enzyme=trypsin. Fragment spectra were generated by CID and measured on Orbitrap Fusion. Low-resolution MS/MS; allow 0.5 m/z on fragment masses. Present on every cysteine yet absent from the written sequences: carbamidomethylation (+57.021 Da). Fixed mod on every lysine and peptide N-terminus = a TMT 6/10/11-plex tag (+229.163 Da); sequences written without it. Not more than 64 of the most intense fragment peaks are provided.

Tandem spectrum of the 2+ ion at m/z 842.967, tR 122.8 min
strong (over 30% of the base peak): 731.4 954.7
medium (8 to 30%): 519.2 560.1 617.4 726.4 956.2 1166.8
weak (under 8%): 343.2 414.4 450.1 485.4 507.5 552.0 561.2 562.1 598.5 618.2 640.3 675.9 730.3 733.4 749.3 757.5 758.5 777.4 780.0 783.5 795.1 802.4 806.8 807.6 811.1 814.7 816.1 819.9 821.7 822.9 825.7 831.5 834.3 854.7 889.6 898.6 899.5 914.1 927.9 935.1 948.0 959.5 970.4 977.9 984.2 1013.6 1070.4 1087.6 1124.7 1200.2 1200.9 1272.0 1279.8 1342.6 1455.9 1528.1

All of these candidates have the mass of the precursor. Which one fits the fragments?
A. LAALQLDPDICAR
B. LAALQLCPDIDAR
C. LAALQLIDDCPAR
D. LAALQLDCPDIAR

Answer: A
Matched b and y ions: 15 for A, 10 for B, 12 for C and 12 for D.

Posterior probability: 99%
Peak identities:
b1 343.2
b2 414.4
b3 485.4
y4 519.2
b4 598.5
y5-NH3 617.4
y5-NH3 isotope 618.2
b5 726.4
y6 731.4
b7 954.7
y8 959.5
y9 1087.6
b9 1166.8
b10 1279.8
y12 1342.6